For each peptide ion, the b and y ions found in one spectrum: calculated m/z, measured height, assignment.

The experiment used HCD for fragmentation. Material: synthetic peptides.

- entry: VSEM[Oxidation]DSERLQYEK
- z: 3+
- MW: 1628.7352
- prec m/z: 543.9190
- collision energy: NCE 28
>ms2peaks
	{765.841, 100%} y12^2
	{722.325, 35%} y11^2
	{657.803, 15%} y10^2
	{187.108, 8%} b2
	{584.286, 7%} y9^2
	{526.772, 6%} y8^2
	{147.113, 5%} y1
	{439.219, 3%} y3
	{276.155, 2%} y2
	{1052.537, 2%} y8
	{1167.564, 1%} y9
	{316.150, 1%} b3
	{596.269, 1%} b10^2
	{483.256, 1%} y7^2
	{1191.531, 1%} b10
	{680.361, 1%} y5
$$$$

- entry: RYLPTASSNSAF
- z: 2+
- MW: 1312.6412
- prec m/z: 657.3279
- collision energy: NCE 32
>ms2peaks
	{433.256, 100%} b3
	{702.393, 80%} b6
	{166.086, 69%} y1
	{789.425, 60%} b7
	{876.457, 39%} b8
	{990.500, 38%} b9
	{539.270, 31%} b10^2
	{631.356, 31%} b5
	{1077.532, 31%} b10
	{1148.569, 22%} b11
	{237.123, 20%} y2
	{881.400, 15%} y9
	{320.172, 12%} b2
	{395.216, 8%} b7^2
$$$$

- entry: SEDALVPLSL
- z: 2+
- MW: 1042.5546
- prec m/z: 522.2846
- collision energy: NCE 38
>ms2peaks
	{219.134, 100%} y2
	{132.102, 89%} y1
	{332.109, 72%} b3
	{429.271, 53%} y4
	{403.146, 51%} b4
	{217.082, 41%} b2
	{516.230, 35%} b5
$$$$

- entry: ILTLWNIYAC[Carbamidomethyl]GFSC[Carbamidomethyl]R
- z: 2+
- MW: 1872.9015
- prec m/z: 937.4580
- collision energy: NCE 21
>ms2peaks
	{1020.403, 100%} y8
	{1247.530, 56%} y10
	{857.339, 48%} y7
	{1433.609, 39%} y11
	{786.302, 35%} y6
	{854.513, 30%} b7
	{1133.487, 27%} y9
	{422.182, 25%} y3
	{626.271, 25%} y5
	{328.223, 22%} b3
	{627.386, 20%} b5
	{741.429, 17%} b6
	{441.307, 16%} b4
	{824.374, 16%} y13^2
	{227.175, 13%} b2
	{1017.577, 10%} b8
	{1647.741, 8%} y13
	{335.150, 8%} y2
	{1088.614, 7%} b9
	{1546.693, 7%} y12
	{773.850, 6%} y12^2
	{717.308, 6%} y11^2
	{569.250, 6%} y4
	{1452.734, 5%} b12
	{175.119, 4%} y1
	{880.916, 3%} y14^2
	{1305.666, 3%} b11
$$$$

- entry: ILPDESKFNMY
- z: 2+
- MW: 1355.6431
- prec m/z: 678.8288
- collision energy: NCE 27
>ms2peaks
	{565.745, 100%} y9^2
	{1130.482, 38%} y9
	{182.081, 12%} y1
	{227.175, 12%} b2
	{1033.430, 8%} y8
	{622.287, 5%} y10^2
	{918.403, 5%} y7
	{789.360, 4%} y6
	{313.122, 3%} y2
$$$$

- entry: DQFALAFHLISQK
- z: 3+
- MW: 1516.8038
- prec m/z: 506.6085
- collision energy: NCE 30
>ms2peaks
	{244.093, 100%} b2
	{564.332, 91%} y10^2
	{637.866, 86%} y11^2
	{528.814, 80%} y9^2
	{472.272, 72%} y8^2
	{872.499, 42%} y7
	{943.536, 39%} y8
	{362.203, 38%} y3
	{725.430, 37%} y6
	{588.372, 33%} y5
	{147.113, 30%} y1
	{475.287, 22%} y4
	{363.219, 22%} y6^2
	{436.753, 19%} y7^2
	{1056.620, 15%} y9
	{391.161, 9%} b3
	{275.171, 3%} y2
$$$$